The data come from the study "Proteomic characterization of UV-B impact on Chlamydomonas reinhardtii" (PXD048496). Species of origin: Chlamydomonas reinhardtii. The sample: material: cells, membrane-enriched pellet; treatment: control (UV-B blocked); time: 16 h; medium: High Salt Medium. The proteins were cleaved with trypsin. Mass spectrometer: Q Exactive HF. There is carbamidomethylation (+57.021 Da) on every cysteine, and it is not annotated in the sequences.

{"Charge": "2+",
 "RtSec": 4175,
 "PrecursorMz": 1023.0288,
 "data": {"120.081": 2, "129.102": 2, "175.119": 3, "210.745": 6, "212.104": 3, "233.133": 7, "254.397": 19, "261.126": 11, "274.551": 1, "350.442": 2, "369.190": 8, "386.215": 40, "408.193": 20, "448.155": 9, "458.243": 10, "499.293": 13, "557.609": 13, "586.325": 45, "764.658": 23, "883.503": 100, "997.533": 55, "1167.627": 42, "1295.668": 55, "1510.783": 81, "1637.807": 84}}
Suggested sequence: M(+15.99)LFQVDQGLNPSISLPGGR (firm)
Molecular formula: C89H145N25O28S; Precursor error: +0.9 ppm; Bond coverage: 9 of 18; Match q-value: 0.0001; Protein match: Bacterial surface antigen (D15) domain-containing protein (CHLRE_03g175200v5, A8IE32); Residues: 610-628; Species: Chlamydomonas reinhardtii; Order not shown by the fragments: M1-L2, Q4-Q7, G8-L9, P11-I13, P16-G18
Annotated peaks:
120.081 imm(F)
175.119 y1
233.133 a2
261.126 b2
369.190 y4-NH3
386.215 y4
408.193 b3
499.293 y5
586.325 y6
883.503 y9
997.533 y10
1167.627 y12